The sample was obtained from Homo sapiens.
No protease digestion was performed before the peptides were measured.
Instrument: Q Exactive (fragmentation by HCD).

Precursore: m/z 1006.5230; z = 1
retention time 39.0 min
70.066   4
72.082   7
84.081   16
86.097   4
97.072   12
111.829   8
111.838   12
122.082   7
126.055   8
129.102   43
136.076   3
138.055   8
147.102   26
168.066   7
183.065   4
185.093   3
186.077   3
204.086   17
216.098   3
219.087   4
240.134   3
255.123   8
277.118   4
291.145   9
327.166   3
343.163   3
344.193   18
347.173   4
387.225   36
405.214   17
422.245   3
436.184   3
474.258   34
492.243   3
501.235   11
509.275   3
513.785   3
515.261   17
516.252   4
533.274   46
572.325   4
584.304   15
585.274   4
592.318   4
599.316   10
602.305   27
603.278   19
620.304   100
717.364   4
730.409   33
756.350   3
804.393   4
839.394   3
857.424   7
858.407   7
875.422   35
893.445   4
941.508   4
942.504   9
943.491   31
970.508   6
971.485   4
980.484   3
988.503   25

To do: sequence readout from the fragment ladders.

Neutral mass 1005.516 Da (precursor m/z 1006.5230, 1+).

y ions, from the C-terminus, starting at water plus a proton (19.018):
y(n) 387.225: +368.207 = an open gap
y(n) 474.258: +87.033 = S
y(n) 602.305: +128.047 = Q
y(n) 730.409: +128.104 = K
The whole peptide (MH+) lies 276.11 above the last y ion, matching possibly E + F

Here is the b series, read from the N-terminus and starting from a proton (1.007):
b2 277.118: +276.111 = possibly E + F
b3 405.214: +128.096 = K
b4 533.274: +128.060 = Q
b5 620.304: +87.030 = S
b6 717.364: +97.060 = P
b7 804.393: +87.029 = S
b8 875.422: +71.029 = A
(MH+ - H2O) less the final b ion: 113.09 = L/I

So far the sequence reads [276.111 Da]KQSPSAL, with masses in place of the unread parts. Mass does not tell L from I, so L stands for either.

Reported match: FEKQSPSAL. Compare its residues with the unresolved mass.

276.111 Da is FE, whose residues add up to 276.111.
The peptide's calculated mass is 1005.513 Da.

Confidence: secure
Matched peaks:
y4+	387.225
y5+	474.258
y6+	602.305
y7+	730.409
b2+	277.118
b3+	405.214
b4+	533.274
b5+	620.304
b6+	717.364
b7+	804.393
b8+	875.422
y6-H2O+	584.304
b4-H2O+	515.261
b4-NH3+	516.252
b5-NH3+	603.278
b8-H2O+	857.424
b8-NH3+	858.407
p-H2O+	988.503
internal SP	185.093
internal QS	216.098
internal SPSA	343.163
internal KQS	344.193
immonium P	70.066
immonium K-NH3	84.081
immonium L/I	86.097